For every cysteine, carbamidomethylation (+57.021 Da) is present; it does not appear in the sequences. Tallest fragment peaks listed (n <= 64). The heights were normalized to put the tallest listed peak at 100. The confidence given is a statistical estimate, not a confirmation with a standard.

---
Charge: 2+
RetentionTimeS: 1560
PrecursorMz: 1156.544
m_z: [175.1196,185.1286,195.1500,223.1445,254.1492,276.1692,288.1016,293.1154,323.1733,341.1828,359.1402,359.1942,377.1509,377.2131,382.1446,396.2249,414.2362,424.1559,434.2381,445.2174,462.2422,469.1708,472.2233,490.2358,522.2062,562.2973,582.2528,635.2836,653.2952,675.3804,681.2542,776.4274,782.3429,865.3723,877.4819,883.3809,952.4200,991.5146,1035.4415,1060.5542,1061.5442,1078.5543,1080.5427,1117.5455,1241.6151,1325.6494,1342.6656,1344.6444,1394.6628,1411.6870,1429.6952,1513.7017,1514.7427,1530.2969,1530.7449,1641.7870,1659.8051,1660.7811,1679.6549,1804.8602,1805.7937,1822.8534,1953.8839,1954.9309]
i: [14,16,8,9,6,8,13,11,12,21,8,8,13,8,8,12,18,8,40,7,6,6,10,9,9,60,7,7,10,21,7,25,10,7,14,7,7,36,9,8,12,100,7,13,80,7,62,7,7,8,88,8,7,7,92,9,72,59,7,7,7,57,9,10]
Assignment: ALSSMYETSTYSNTTIQGTTR (0.99)
Chemical formula: C96H154N26O38S | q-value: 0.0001 | Order not fixed by the main ion series: A1-L2
Marked peaks: {"y1": 175.1196, "b2": 185.1286, "b3-18": 254.1492, "y2": 276.1692, "YE internal": 293.1154, "b4-18": 341.1828, "b4": 359.1942, "y3": 377.2131, "SMY internal": 382.1446, "MYE internal": 424.1559, "y4": 434.2381, "a5": 462.2422, "b5-18": 472.2233, "b5": 490.2358, "y5": 562.2973, "b6-18": 635.2836, "b6": 653.2952, "y6": 675.3804, "y7": 776.4274, "b7": 782.3429, "b8-18": 865.3723, "y8": 877.4819, "b8": 883.3809, "b9-18": 952.4200, "y9": 991.5146, "y10-18": 1060.5542, "y10": 1078.5543, "y11": 1241.6151, "y12-17": 1325.6494, "y12": 1342.6656, "y13-18": 1411.6870, "y13": 1429.6952, "y14-17": 1513.7017, "y14": 1530.7449, "y15-18": 1641.7870, "y15": 1659.8051, "y16-18": 1804.8602, "y16": 1822.8534, "y17": 1953.8839}

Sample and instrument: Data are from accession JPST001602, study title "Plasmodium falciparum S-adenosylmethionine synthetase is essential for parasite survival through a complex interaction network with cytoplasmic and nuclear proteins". Recorded for this sample: organism: Plasmodium falciparum; strain: NF54; extract: streptavidin pull-down of biotinylated proteins; method: nanoLC-MS/MS Orbitrap Exploris 480 DDA positive mode. The enzyme used for digestion was trypsin. MS/MS fragmentation: HCD.